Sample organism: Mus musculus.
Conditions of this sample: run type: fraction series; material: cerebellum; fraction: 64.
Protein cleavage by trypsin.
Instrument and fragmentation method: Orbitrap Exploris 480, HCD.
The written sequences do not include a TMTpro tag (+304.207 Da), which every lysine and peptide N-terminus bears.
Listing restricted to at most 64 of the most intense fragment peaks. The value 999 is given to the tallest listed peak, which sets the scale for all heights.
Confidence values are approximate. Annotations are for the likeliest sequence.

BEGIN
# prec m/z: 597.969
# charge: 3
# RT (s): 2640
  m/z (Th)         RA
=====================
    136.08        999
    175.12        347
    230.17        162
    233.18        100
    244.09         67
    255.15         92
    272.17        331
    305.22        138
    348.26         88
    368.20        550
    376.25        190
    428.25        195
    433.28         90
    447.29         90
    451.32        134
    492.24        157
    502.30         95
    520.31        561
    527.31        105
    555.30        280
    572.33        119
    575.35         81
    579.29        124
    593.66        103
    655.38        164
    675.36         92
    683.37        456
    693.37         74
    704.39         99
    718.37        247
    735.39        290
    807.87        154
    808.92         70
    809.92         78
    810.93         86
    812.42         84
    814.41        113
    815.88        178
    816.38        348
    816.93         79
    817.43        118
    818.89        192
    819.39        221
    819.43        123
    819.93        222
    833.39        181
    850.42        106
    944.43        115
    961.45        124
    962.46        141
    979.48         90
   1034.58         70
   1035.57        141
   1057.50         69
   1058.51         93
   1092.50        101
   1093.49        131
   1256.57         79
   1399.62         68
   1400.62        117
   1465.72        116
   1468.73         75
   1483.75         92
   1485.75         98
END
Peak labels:
mz,ion
175.12,y1
272.17,y2
572.33,y5
735.39,y6
368.20,y6^2+
850.42,y7
376.25,b1
433.28,b2
520.31,b3
683.37,b4
814.41,b5
1057.50,b7
255.15,y2-NH3
555.30,y5-NH3
718.37,y6-NH3
833.39,y7-NH3
961.45,y8-NH3
1092.50,y9-NH3
1399.62,y12-NH3
502.30,b3-H2O
348.26,a1
655.38,a4
244.09,int(QD)
136.08,immonium Y
305.22,cleaved tag
962.46,y8-NH3 isotope
1093.49,y9-NH3 isotope
Call: AGSYMQDYGSRPR, 0.99
Backbone bonds with an ion: 10 of 12 | From protein: Huntingtin-associated protein 1 (Hap1, O35668) | Protein's organism: Mus musculus | Residues the ladder does not order: G9-R11